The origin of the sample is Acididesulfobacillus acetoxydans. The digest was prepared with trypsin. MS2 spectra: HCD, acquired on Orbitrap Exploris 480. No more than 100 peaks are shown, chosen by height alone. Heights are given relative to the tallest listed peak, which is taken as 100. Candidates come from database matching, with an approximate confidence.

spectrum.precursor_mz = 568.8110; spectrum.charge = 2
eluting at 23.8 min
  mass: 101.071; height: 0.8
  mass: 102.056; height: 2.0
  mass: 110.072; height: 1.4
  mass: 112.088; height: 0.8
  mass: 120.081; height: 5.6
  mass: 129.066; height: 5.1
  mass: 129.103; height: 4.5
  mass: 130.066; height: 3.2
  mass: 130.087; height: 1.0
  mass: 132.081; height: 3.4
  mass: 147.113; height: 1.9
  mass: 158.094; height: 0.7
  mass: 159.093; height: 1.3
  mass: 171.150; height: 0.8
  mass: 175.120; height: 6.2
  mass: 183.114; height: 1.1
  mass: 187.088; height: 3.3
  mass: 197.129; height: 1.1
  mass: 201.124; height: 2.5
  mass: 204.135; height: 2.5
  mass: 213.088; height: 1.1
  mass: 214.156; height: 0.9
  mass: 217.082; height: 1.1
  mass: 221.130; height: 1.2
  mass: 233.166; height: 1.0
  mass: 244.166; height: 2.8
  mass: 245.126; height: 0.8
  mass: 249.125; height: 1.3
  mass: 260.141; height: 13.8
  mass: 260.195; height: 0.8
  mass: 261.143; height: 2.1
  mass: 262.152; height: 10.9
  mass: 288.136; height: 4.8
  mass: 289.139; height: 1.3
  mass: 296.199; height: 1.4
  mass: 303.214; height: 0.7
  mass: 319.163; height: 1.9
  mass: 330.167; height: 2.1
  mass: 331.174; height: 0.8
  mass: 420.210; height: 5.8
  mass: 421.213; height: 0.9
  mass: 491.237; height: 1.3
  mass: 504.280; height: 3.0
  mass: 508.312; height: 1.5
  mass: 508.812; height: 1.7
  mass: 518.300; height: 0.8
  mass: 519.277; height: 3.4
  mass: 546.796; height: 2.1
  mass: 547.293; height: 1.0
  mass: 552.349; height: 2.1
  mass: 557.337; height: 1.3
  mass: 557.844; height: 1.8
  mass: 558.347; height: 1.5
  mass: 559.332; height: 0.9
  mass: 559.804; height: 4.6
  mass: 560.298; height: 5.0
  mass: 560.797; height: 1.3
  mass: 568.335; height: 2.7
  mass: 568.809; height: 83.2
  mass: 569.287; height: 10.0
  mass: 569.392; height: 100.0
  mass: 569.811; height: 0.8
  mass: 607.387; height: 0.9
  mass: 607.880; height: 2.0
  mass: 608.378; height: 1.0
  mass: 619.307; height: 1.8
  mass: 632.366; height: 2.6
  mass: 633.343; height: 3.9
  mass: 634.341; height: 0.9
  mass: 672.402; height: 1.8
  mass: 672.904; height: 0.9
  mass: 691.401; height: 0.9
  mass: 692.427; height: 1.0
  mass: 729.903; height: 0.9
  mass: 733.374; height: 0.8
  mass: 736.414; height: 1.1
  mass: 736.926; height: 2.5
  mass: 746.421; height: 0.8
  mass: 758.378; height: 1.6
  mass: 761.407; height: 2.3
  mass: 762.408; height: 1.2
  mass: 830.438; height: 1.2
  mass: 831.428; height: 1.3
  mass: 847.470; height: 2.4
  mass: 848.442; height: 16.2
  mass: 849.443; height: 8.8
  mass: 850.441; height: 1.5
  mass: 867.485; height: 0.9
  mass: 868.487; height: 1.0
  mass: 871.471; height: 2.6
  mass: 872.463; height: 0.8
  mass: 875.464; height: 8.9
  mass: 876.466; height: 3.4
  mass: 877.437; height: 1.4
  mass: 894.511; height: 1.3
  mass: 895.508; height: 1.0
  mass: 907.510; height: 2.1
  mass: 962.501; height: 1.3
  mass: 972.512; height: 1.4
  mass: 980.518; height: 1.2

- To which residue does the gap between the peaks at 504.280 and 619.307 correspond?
  Spacing 115.027 -> aspartate (D), residue mass 115.027.

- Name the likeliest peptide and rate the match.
  FTLRDLESR, almost certain

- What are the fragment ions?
  102.056 [imm. E]; 112.088 [imm. R-NH3]; 120.081 [imm. F]; 158.094 [y(1)-NH3]; 175.120 [y(1)]; 221.130 [a(2)]; 245.126 [y(2)-NH3]; 249.125 [b(2)]; 262.152 [y(2)]; 330.167 [int(LES)]; 331.174 [int(LES) iso1]; 504.280 [y(4)]; 559.804 [precursor-H2O²⁺]; 560.298 [precursor-NH3²⁺]; 560.797 [precursor-NH3²⁺ iso1]; 568.809 [precursor²⁺]; 619.307 [y(5)]; 633.343 [b(5)]; 634.341 [b(5) iso1]; 746.421 [b(6)]; 758.378 [y(6)-NH3]; 847.470 [a(7)]; 871.471 [y(7)-NH3]; 875.464 [b(7)]; 876.466 [b(7) iso1]; 962.501 [b(8)]; 972.512 [y(8)-NH3]
Apparently also in the isolation window: TWSELVTDGK (2+, m/z 568.29): 147.113 [y(1)]; 204.135 [y(2)]; 288.136 [b(2)]; 319.163 [y(3)]; 420.210 [y(4)]; 519.277 [y(5)]; 632.366 [y(6)]; 761.407 [y(7)]; 848.442 [y(8)]